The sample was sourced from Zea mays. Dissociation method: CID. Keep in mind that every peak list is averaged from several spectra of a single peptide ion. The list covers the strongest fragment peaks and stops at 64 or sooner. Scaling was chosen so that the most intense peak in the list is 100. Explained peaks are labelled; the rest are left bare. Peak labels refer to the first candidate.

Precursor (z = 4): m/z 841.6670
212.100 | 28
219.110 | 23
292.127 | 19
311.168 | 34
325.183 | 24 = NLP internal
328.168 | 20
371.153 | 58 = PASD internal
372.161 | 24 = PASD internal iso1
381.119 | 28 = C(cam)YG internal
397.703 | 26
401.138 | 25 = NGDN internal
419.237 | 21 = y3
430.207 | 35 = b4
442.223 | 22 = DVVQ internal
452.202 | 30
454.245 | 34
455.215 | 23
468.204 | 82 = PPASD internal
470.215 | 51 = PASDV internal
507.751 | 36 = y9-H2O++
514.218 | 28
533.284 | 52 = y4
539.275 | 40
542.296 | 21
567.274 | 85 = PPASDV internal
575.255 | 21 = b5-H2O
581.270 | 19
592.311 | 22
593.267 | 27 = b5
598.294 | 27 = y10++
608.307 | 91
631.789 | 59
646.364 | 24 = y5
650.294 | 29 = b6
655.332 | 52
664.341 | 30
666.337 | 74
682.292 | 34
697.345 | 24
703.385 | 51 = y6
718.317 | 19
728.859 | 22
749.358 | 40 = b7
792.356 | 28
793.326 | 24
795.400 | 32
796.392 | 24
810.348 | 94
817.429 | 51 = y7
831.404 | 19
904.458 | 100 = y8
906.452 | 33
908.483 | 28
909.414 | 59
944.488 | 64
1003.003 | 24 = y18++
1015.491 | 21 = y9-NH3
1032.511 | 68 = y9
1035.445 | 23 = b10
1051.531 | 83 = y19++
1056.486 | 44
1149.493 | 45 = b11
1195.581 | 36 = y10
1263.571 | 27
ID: IGVC(cam)YGVNGDNLPPASDVVQLYQSNGINLMR
Conf.: confident, 99%
Next best: none in contention
Formula: C145H231N41O47S2; Intensity explained: 49%; Residues whose order the peaks leave open: I1-C4, N8-D10, P14-L21, L29-R31